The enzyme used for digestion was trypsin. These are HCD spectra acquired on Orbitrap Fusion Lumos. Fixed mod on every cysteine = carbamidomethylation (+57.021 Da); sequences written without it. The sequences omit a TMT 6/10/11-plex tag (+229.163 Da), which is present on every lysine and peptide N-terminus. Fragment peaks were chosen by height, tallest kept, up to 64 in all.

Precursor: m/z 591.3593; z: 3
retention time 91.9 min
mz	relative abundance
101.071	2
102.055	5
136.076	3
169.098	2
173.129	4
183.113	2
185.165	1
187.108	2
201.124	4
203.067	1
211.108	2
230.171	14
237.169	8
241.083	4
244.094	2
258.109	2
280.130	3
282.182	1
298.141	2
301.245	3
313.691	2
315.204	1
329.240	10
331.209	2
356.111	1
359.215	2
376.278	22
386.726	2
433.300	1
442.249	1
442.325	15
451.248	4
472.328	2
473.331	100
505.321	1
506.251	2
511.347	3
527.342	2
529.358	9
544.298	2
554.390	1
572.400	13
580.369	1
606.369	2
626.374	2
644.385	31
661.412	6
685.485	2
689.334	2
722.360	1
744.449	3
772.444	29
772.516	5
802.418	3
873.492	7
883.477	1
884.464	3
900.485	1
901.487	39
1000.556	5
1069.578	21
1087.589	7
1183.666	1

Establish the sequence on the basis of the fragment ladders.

The precursor, m/z 591.3593 with charge state 3+, has neutral mass 1771.056 Da.

Series: y; read from: C-terminus; start: water plus a proton (19.018):
y1 376.278: +357.260 = K(+229.16)
y2 473.331: +97.053 = P
y3 572.400: +99.069 = V
y4 685.485: +113.085 = L/I
y5 772.516: +87.031 = S
Mass difference, last y ion to MH+: 999.55 = residues not identified by this step

Starting from a proton (1.007), the b series reads from the N-terminus:
b1 329.240: +328.233 = V with the terminal +229.16
b2 442.325: +113.085 = L/I
b3 529.358: +87.033 = S
b4 644.385: +115.027 = D
b5 772.444: +128.059 = Q
b6 901.487: +129.043 = E
b7 1000.556: +99.069 = V
b8 1087.589: +87.033 = S

The peptide comes out as VISDQEVSIVPK, calculated mass 1771.050 Da. The mass differences alone cannot distinguish L from I.

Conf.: 99%
Ions assigned:
  376.278 y1 +K
  473.331 y2 +P
  237.169 y2++
  572.400 y3 +V
  685.485 y4 +I
  772.516 y5 +S
  329.240 b1 +V
  442.325 b2 +I
  529.358 b3 +S
  644.385 b4 +D
  772.444 b5 +Q
  901.487 b6 +E
  1000.556 b7 +V
  1087.589 b8 +S
  554.390 y3-H2O
  511.347 b3-H2O
  626.374 b4-H2O
  883.477 b6-H2O
  884.464 b6-NH3
  1069.578 b8-H2O
  301.245 a1
  744.449 a5
  873.492 a6
  169.098 int VS-H2O
  173.129 int IS-CO
  183.113 int IS-H2O
  187.108 int VS
  201.124 int IS
  203.067 int SD
  244.094 int DQ
  258.109 int QE
  101.071 immonium Q
  102.055 immonium E
  230.171 whole tag